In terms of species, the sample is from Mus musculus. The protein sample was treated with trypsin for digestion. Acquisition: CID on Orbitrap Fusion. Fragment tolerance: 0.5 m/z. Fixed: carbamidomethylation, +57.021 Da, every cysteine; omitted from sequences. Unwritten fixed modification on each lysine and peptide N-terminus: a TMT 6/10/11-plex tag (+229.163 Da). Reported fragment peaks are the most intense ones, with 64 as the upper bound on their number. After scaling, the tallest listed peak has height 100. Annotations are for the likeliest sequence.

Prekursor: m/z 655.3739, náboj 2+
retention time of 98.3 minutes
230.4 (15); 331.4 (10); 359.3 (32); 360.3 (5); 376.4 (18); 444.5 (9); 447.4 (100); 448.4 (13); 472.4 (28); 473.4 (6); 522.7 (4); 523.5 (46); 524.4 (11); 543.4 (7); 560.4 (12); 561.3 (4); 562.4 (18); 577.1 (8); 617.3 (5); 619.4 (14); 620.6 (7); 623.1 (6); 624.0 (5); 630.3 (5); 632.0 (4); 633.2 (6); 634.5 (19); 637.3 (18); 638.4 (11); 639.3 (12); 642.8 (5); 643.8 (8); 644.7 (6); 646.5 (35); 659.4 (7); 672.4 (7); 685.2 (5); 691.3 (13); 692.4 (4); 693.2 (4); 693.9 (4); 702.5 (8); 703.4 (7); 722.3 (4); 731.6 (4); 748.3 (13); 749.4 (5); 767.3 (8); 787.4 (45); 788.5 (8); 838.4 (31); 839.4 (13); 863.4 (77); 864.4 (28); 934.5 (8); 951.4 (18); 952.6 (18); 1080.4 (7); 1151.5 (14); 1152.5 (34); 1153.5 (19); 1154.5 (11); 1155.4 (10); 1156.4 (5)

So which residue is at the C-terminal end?
The residue is lysine (K).

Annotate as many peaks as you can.
376.4: y1
447.4: y2
562.4: y3
691.3: y4
838.4: y5
951.4: y6
359.3: b1
472.4: b2
619.4: b3
748.3: b4
863.4: b5
934.5: b6
331.4: a1
444.5: a2
646.5: p-H2O^2
360.3: b1 13C
448.4: y2 13C
473.4: b2 13C
620.6: b3 13C
692.4: y4 13C
749.4: b4 13C
839.4: y5 13C
864.4: b5 13C

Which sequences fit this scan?
EIFEDAK (firm, 99%)